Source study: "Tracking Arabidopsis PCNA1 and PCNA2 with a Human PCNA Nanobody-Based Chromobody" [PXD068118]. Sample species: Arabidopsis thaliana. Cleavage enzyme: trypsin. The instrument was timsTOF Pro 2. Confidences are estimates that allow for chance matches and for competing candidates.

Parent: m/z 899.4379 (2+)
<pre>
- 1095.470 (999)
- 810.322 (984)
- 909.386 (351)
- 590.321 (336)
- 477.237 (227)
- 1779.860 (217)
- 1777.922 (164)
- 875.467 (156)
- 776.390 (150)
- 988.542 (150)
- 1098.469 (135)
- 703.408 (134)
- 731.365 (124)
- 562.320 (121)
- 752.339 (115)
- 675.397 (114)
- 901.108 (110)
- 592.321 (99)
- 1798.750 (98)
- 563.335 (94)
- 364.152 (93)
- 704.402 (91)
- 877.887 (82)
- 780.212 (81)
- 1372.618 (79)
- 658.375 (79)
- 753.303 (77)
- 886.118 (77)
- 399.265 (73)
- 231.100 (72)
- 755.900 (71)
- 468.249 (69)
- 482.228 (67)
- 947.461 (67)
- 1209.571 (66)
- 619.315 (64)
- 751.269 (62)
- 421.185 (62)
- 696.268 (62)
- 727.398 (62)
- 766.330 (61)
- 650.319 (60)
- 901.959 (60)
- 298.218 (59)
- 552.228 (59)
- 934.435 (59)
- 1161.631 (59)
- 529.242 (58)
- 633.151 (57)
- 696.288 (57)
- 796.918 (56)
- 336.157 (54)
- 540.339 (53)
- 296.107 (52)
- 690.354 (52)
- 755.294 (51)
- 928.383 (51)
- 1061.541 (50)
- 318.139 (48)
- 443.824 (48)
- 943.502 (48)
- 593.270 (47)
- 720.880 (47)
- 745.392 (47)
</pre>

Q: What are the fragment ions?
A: y3 421.19, y4 552.23, y6 696.29, y7 753.30, y8 810.32, y9 909.39, y10 1095.47, b3 298.22, b5 590.32, b6 703.41, b8 988.54, internal AEY 364.15, internal IAEY 477.24

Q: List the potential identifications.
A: IIAEYIWVGGSGMDMR 99%